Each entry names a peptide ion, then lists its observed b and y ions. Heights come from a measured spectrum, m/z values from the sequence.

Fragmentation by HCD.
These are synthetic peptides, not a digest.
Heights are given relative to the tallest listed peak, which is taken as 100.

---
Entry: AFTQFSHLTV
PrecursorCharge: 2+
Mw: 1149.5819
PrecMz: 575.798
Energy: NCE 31
productMz: [110.071,118.086,219.113,219.134,320.160,416.222,469.277,556.309,703.377,831.436,932.462]
intensity: [50,26,100,35,16,14,28,34,52,25,91]
ann: ["immonium H","y1","b2","y2","b3","y7(2+)","y4","y5","y6","y7","b8"]

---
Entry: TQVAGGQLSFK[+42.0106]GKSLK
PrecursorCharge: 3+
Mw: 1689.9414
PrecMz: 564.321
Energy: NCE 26
productMz: [147.113,230.114,329.182,347.229,400.219,468.779,525.321,532.345,617.861,646.372,681.891,702.451,731.425,795.454,849.519,936.551,1049.635]
intensity: [2,33,7,2,1,1,1,3,3,22,60,2,100,2,3,7,3]
ann: ["y1","b2","b3","y3","b4","y8(2+)","y9(2+)","y5","y11(2+)","y12(2+)","y13(2+)","y6","y14(2+)","y15(2+)","y7","y8","y9"]

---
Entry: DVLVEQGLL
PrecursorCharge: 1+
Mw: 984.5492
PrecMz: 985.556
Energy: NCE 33
productMz: [132.102,215.103,245.186,302.207,328.187,427.255,430.266,556.298,559.309,684.356,741.378,854.462]
intensity: [5,51,5,2,100,28,5,8,2,2,22,4]
ann: ["y1","b2","y2","y3","b3","b4","y4","b5","y5","b6","b7","b8"]

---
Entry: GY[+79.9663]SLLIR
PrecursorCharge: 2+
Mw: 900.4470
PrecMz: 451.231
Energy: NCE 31
productMz: [175.119,288.203,301.058,388.090,401.287,501.174,514.371,601.403,614.259,844.433]
intensity: [29,29,40,26,48,5,28,100,2,2]
ann: ["y1","y2","b2","b3","y3","b4","y4","y5","b5","y6"]

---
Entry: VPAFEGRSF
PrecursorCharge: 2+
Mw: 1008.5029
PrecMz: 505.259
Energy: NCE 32
productMz: [166.086,197.128,253.118,268.166,371.680,455.725,466.241,595.283,742.352,813.389,910.442]
intensity: [12,11,3,6,3,96,22,30,86,100,30]
ann: ["y1","b2","y2","b3","y6(2+)","y8(2+)","y4","y5","y6","y7","y8"]

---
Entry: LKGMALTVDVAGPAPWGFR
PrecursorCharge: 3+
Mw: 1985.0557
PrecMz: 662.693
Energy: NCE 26
productMz: [175.119,242.186,331.674,367.193,379.209,415.719,430.248,444.230,465.260,479.748,501.285,514.794,529.283,550.313,565.288,578.823,614.369,662.341,662.868,715.417,733.378,814.486,830.431,887.452,929.512,958.489,1028.581,1057.558,1099.618,1156.639,1172.585,1324.729]
intensity: [2,3,35,2,4,45,2,26,18,8,10,7,5,2,4,3,8,100,12,6,9,6,69,73,33,35,16,4,16,20,4,3]
ann: ["y1","b2","y5(2+)","y6(2+)","y3","y7(2+)","b4","y8(2+)","b9(2+)","y9(2+)","b5","b10(2+)","y10(2+)","b11(2+)","y4","b12(2+)","b6","y5","b14(2+)","b7","y6","b8","y7","y8","b9","y9","b10","y10","b11","b12","y11","b14"]